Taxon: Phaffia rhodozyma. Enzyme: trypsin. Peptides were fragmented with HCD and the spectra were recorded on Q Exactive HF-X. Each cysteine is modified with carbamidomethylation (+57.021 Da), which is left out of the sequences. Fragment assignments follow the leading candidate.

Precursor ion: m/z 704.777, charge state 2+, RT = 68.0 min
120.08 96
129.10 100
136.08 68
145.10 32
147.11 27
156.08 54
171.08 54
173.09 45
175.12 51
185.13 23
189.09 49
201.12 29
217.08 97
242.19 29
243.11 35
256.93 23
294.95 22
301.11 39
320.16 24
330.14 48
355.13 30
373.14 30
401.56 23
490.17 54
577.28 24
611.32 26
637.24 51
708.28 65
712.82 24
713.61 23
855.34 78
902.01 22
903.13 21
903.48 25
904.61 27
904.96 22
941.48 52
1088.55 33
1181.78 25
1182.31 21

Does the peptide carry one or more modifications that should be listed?
Modifications to report: none.

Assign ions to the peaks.
  120.08 imm F
  136.08 imm Y
  156.08 y1
  189.09 a2
  217.08 b2
  243.11 y2
  330.14 y3
  373.14 b4-18
  490.17 y4
  637.24 y5
  708.28 y6
  855.34 y7

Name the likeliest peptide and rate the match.
TDSSYFAFCSSH - 99%

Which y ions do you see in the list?
y1, y2, y3, y4, y5, y6 and y7.

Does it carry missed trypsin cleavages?
It has none.